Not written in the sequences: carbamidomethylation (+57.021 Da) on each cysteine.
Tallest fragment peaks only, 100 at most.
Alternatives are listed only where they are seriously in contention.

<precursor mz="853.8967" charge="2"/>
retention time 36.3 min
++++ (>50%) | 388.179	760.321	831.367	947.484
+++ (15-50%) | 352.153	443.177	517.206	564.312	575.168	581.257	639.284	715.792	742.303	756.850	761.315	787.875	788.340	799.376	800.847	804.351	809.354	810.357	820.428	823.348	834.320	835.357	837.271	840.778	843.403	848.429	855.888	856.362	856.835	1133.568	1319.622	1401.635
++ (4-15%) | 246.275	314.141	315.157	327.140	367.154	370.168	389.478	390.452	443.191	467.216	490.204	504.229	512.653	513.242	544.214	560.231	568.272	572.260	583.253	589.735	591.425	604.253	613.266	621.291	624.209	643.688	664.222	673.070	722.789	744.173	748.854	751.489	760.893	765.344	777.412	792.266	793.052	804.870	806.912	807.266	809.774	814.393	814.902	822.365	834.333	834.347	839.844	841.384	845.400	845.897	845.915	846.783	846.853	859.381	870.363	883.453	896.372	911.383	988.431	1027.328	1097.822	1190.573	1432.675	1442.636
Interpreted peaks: b3 = 352.153 | y4-H2O = 370.168 | y4 = 388.179 | b5 = 581.257 | y7-H2O = 742.303 | y7 = 760.321 | b15++ = 787.875 | y8-H2O = 841.384 | prec-NH3++ = 845.400 | prec-NH3++ isotope = 845.897 | b8 = 848.429 | y8 = 859.381 | b9 = 947.484 | b10 = 1133.568 | b11 = 1190.573 | b12 = 1319.622
Putative peptide: VDHQTGPIVWGEPGTN - 90%
Molecular formula: C75H111N21O25; Calculated mass: 1705.8060 Da; Bond coverage: 8 of 15; Specificity: one end was not made by the enzyme; Order not fixed by the main ion series: V1-H3, Q4-T5, G6-I8, P13-T15

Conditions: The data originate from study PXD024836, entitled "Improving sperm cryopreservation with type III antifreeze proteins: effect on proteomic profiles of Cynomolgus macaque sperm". Recorded for this sample: organism: Macaca fascicularis; material: sperm. Cleavage enzyme: trypsin. Measured on timsTOF Pro.